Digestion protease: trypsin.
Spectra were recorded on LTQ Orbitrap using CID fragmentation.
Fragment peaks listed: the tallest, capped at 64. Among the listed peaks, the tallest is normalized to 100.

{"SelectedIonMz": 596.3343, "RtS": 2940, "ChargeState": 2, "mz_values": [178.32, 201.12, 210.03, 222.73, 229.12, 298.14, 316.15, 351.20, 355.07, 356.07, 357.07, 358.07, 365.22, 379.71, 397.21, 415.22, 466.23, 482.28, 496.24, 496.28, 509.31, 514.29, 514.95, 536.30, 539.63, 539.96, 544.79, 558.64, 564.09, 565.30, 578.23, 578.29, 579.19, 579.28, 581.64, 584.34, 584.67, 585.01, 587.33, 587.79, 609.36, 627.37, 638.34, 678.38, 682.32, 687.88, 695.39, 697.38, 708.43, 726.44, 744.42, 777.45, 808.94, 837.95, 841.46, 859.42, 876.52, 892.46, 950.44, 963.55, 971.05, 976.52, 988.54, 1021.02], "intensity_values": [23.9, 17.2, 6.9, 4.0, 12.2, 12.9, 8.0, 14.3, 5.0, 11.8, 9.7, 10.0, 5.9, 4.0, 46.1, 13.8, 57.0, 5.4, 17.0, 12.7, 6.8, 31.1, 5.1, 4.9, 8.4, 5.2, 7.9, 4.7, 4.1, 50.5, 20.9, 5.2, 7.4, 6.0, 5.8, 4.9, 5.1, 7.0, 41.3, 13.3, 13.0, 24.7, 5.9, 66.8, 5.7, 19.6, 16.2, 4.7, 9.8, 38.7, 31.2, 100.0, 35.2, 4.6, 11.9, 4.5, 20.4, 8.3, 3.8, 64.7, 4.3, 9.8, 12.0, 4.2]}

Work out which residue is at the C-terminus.
K (lysine).

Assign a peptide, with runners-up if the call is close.
1) DLSVVLVDFGK	99%

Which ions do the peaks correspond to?
351.20: y3 +FGK, 466.23: y4 +D, 565.30: y5 +V, 678.38: y6 +L, 777.45: y7 +V, 876.52: y8 +V, 963.55: y9 +S, 482.28: y9^2, 229.12: b2 +DL, 316.15: b3 +S, 415.22: b4 +V, 514.29: b5 +V, 627.37: b6 +L, 726.44: b7 +V, 841.46: b8 +D, 988.54: b9 +F, 298.14: b3-H2O, 397.21: b4-H2O, 496.28: b5-H2O, 609.36: b6-H2O, 708.43: b7-H2O, 201.12: a2, 587.33: p-H2O^2

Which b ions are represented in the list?
b2, b3, b4, b5, b6, b7, b8 and b9.

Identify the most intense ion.
The peak at m/z 777.45 comes from y7, that is, the last 7 residues (VLVDFGK), charge 1+.

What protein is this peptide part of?
Carbamoyl phosphate synthase small chain (carA, P63729), residues 171 to 181.